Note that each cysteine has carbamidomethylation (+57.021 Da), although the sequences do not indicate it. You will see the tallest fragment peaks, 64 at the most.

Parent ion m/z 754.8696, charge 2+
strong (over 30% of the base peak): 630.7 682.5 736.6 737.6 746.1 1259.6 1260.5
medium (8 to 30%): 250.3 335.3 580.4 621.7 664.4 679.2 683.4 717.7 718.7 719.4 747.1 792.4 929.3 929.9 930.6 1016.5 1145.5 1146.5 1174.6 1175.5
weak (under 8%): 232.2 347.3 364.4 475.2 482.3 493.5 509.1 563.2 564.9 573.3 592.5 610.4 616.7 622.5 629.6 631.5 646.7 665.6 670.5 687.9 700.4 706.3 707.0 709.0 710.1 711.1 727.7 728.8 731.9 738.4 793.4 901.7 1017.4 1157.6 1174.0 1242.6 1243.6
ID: R[+6.0201]GDFFYHSENPK[+6.0201]
Assignment confidence: very high, 99%
Other contenders: -
Mods: a heavy SILAC label on R1 and a heavy SILAC label on K12
Molecular formula: C56[13C]12H93N19O20
Calculated monoisotopic mass: 1507.7247 Da
Matched intensity: 49%
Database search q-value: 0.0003
Protein match: Transmembrane protein 43 (Tmem43, Q9DBS1)
Position in protein: 221-232
Precursor neutral mass: 1507.725 Da
Residues whose order the peaks leave open: R1-D3
Assigned peaks: [(232.2, "y2-H2O"), (250.3, "y2"), (335.3, "b3"), (347.3, "y3-NH3"), (364.4, "y3"), (482.3, "b4"), (493.5, "y4"), (580.4, "y5"), (629.6, "b5"), (630.7, "b10^2"), (679.2, "b11^2"), (700.4, "y6-NH3"), (746.1, "p-H2O^2"), (792.4, "b6"), (793.4, "b6 isotope"), (929.3, "b7"), (1016.5, "b8"), (1017.4, "b8 isotope"), (1145.5, "b9"), (1157.6, "y9-NH3"), (1174.6, "y9"), (1242.6, "b10-NH3"), (1243.6, "b10-NH3 isotope"), (1259.6, "b10"), (1260.5, "b10 isotope")]

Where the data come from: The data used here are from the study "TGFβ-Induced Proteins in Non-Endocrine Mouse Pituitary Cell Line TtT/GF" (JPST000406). Sampled organism(s): Mus musculus. The sample: strain: TtT/GF; material: cultured cells; silac mix: vehicle (light) and SB431542 TGFβ receptor I inhibitor (heavy); fraction: fraction 15. Digestion: trypsin. The instrument used was LTQ Orbitrap. Fragment tolerance: 0.5 m/z.